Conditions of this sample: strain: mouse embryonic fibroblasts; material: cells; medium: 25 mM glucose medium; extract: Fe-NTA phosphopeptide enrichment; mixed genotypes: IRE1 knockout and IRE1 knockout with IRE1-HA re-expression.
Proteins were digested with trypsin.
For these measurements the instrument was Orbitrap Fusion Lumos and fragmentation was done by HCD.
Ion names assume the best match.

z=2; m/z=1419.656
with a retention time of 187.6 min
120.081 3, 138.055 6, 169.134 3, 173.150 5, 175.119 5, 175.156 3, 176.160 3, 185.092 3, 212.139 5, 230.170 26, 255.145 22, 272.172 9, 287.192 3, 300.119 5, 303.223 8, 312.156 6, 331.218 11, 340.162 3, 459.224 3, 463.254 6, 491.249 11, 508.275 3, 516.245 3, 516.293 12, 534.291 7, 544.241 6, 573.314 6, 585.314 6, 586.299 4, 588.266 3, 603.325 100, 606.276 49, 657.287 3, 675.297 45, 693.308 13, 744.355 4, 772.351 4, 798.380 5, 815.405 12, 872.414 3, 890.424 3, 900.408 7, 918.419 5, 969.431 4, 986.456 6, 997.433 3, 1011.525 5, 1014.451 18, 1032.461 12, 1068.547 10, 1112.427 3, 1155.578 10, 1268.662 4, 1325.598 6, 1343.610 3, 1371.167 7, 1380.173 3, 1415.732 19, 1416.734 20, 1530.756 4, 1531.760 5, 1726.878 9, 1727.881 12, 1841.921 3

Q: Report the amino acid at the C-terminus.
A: R, that is, arginine.

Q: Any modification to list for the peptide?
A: Yes - a TMT 6/10/11-plex tag on the N-terminus, carbamidomethylation on C2 and phosphorylation on S4.

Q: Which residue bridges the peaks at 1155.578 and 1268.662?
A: They sit 113.084 apart, and that matches leucine or isoleucine (L/I) (residue mass 113.084).

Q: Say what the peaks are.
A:
175.119 → y1
272.172 → y2
516.293 → y4
603.325 → y5
815.405 → y7
1011.525 → y9
1068.547 → y10
1155.578 → y11
1268.662 → y12
1415.732 → y13
1530.756 → y14
1726.878 → y16
331.218 → b1
491.249 → b2
606.276 → b3
1112.427 → b7
255.145 → y2-NH3
585.314 → y5-H2O
586.299 → y5-NH3
798.380 → y7-NH3
588.266 → b3-H2O
675.297 → b4-H3PO4
772.351 → b5-H3PO4
900.408 → b6-H3PO4
1014.451 → b7-H3PO4
1325.598 → b10-H3PO4
303.223 → a1
463.254 → a2
185.092 → int. SP
300.119 → int. PDS
312.156 → int. PVD
340.162 → int. PQN
459.224 → int. PVDF
544.241 → int. PDSPF
120.081 → immonium F
230.170 → tag ion
1416.734 → y13 M+1
1531.760 → y14 M+1
1727.881 → y16 M+1

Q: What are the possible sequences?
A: [TMT6plex]-TC[Carbamidomethyl]DS[Phospho]PQNPVDFISGPVPDSPFPR
How sure: 0.99
Runners-up: nothing close